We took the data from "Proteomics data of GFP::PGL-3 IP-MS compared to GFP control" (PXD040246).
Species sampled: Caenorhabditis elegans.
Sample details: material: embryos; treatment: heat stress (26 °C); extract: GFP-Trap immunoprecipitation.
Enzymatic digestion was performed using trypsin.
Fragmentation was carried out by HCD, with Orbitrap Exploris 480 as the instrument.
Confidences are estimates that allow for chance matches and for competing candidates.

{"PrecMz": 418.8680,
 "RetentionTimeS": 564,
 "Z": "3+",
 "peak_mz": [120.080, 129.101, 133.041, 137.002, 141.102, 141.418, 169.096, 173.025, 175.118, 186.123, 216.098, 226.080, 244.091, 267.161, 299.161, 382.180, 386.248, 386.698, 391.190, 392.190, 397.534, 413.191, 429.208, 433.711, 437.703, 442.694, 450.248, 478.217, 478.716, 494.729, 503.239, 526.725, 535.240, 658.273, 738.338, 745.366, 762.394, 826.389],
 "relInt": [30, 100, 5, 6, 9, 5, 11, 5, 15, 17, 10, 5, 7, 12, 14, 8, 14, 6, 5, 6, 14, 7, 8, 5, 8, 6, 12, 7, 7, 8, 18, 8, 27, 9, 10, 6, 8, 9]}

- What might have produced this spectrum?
  GKNENDFM[Oxidation]KR
Estimated confidence: secure

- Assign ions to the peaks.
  [(175.118, "y1"), (450.248, "y3"), (299.161, "y4^2"), (826.389, "y6"), (478.217, "y7^2"), (535.240, "y8^2"), (186.123, "b2"), (429.208, "b4"), (658.273, "b6"), (386.248, "y3-64"), (267.161, "y4-64^2"), (503.239, "y8-64^2"), (526.725, "y8-17^2"), (169.096, "b2-17"), (397.534, "precursor-64^3"), (413.191, "precursor-17^3"), (120.080, "immonium F"), (478.716, "y7^2+i")]